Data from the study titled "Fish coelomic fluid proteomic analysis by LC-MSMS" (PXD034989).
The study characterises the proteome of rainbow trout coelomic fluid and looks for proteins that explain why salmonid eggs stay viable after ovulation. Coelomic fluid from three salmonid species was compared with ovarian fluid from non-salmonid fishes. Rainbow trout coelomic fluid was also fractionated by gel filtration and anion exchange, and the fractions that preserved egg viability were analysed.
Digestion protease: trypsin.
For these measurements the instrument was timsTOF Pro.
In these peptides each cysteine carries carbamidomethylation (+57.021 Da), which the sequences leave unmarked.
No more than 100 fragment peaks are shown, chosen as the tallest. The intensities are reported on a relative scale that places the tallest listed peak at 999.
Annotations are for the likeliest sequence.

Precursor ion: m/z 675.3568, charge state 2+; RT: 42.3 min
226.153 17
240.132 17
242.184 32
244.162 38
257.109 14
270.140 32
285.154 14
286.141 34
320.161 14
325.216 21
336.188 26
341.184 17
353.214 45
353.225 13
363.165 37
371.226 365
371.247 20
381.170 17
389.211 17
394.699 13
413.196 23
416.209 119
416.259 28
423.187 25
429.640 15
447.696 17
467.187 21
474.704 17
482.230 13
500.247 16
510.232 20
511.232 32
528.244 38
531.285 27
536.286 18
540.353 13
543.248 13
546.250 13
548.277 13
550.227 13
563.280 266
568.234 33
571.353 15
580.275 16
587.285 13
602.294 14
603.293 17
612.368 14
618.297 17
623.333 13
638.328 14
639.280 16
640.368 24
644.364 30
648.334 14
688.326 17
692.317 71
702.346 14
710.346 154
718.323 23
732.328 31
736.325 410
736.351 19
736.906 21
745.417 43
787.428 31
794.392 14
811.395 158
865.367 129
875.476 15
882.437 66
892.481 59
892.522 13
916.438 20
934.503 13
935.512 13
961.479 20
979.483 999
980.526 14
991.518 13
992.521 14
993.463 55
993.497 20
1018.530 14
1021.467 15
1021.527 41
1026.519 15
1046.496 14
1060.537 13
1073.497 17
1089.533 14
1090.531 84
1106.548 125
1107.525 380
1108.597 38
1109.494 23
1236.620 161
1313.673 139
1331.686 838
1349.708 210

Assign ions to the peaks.
244.16 (y2 +PK); 416.21 (y4 +GD); 563.28 (y5 +F); 710.35 (y6 +F); 811.40 (y7 +T); 882.44 (y8 +A); 979.48 (y9 +P); 1236.62 (y11 +KE); 242.18 (b2 +LK); 371.23 (b3 +E); 640.37 (b6 +PAT); 787.43 (b7 +F); 934.50 (b8 +F); 991.52 (b9 +G); 1106.55 (b10 +D); 602.29 (b11 2+ +P); 226.15 (y2-H2O); 341.18 (y3-H2O); 546.25 (y5-NH3); 961.48 (y9-H2O); 1090.53 (y10-H2O); 353.21 (b3-H2O); 623.33 (b6-NH3); 1089.53 (b10-NH3); 612.37 (a6); 1349.71 (parent); 320.16 (ATF internal); 467.19 (FFGD internal); 935.51 (b8 iso1); 992.52 (b9 iso1)

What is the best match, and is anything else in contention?
LKEPATFFGDPK (confident, 99%)

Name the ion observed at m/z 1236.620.
m/z 1236.620 = y11; the last 11 residues (KEPATFFGDPK), charge 1+.